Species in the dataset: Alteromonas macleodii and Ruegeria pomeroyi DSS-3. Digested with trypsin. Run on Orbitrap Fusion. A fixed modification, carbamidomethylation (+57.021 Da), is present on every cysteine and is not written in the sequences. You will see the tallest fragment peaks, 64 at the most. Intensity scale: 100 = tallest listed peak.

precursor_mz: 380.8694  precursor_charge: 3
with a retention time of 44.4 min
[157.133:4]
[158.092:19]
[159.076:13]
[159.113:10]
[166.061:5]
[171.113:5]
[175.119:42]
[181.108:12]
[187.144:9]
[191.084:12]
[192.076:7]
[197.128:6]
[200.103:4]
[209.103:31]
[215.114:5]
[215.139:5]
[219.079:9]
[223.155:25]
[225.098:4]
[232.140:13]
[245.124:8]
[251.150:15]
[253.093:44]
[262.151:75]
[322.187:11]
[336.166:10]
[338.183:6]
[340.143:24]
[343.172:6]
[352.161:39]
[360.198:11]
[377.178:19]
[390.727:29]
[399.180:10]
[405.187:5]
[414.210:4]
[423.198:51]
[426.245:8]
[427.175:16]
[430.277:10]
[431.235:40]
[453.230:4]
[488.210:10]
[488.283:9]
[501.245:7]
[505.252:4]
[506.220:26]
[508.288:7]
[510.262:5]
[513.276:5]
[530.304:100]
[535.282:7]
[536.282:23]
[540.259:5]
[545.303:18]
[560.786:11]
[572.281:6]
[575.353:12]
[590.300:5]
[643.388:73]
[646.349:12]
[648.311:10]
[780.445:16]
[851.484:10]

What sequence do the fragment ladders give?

The neutral mass is 1139.586 Da for the 3+ precursor at m/z 380.8694.

y series (read from the C-terminus; start 19.018, water plus a proton):
y1 175.119: +156.101 = R
y2 232.140: +57.021 = G
y3 360.198: +128.058 = Q
y4 431.235: +71.037 = A
y5 530.304: +99.069 = V
y6 643.388: +113.084 = L/I
y7 780.445: +137.057 = H
y8 851.484: +71.039 = A
From the final y ion to the whole peptide (MH+): 289.11 = a stretch of undetermined residues

What the steps support is [289.11 Da]AHLVAQGR; they leave the rest open. L is written for L/I.

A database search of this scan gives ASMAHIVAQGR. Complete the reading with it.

ASM weighs 289.110, for the gap of 289.11.
Calculated mass 1139.587 Da; observed 1139.586 Da.

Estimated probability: 0.99
Matched peaks: 175.119 [y1+] | 232.140 [y2+] | 360.198 [y3+] | 431.235 [y4+] | 530.304 [y5+] | 643.388 [y6+] | 780.445 [y7+] | 390.727 [y7++] | 851.484 [y8+] | 426.245 [y8++] | 535.282 [y10++] | 159.076 [b2+] | 158.092 [y1-NH3+] | 215.114 [y2-NH3+] | 343.172 [y3-NH3+] | 414.210 [y4-NH3+] | 513.276 [y5-NH3+] | 322.187 [int. AHI] | 340.143 [int. MAH] | 427.175 [int. SMAH] | 453.230 [int. MAHI]
Likely co-fragmented peptide: DHVALVEDSR, 3+, precursor 380.86. Ions: 253.093 [b2+] | 262.151 [y2+] | 352.161 [b3+] | 377.178 [y3+] | 423.198 [b4+] | 506.220 [y4+] | 536.282 [b5+]